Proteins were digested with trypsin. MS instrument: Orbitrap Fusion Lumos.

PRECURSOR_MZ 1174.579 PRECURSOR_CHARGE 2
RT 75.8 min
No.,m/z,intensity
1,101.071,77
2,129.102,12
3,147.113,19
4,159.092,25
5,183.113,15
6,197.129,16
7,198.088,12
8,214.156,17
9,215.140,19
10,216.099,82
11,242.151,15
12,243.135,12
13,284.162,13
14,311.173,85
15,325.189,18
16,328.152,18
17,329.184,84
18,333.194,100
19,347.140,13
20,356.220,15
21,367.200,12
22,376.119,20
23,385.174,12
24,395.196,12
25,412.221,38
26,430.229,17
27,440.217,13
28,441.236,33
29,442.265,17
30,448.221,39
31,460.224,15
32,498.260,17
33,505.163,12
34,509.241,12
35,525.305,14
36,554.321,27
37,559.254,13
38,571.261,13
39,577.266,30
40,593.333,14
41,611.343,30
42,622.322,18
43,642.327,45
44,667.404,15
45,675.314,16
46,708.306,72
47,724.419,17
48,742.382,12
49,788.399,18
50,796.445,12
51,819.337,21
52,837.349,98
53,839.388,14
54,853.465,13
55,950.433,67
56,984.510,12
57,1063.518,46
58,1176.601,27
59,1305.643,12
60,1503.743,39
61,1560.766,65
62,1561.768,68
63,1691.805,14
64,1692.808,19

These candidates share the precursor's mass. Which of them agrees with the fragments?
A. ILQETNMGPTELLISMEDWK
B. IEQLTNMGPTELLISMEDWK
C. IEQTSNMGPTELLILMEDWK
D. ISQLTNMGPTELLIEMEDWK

Selected: D, ISQLTNMGPTELLIEMEDWK. Series b and y, matched ions: 5 for A, 6 for B, 6 for C and 16 for D.

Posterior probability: 99%
Labelled peaks:
101.071  immonium Q
129.102  y(1)-H2O
147.113  y(1)
159.092  immonium W
183.113  b(2)-H2O
197.129  internal-LT-H2O
198.088  internal-SQ-H2O
214.156  internal-QL-CO
215.140  internal-LT
216.099  internal-SQ
242.151  internal-QL
243.135  internal-EL
311.173  b(3)-H2O
328.152  internal-PTE
329.184  b(3)
333.194  y(2)
347.140  internal-TNM
356.220  internal-ELL
376.119  internal-MED
385.174  internal-GPTE
430.229  internal-SQLT
441.236  internal-PTEL
442.265  b(4)
448.221  y(3)
460.224  internal-LTNM
505.163  internal-EMED
525.305  b(5)-H2O
554.321  internal-PTELL
559.254  y(4)-H2O
577.266  y(4)
667.404  internal-PTELLI
708.306  y(5)
788.399  b(7)
819.337  y(6)-H2O
837.349  y(6)
950.433  y(7)
1063.518  y(8)
1176.601  y(9)
1305.643  y(10)
1503.743  y(12)
1560.766  y(13)
1561.768  y(13) isotope
1691.805  y(14)
1692.808  y(14) isotope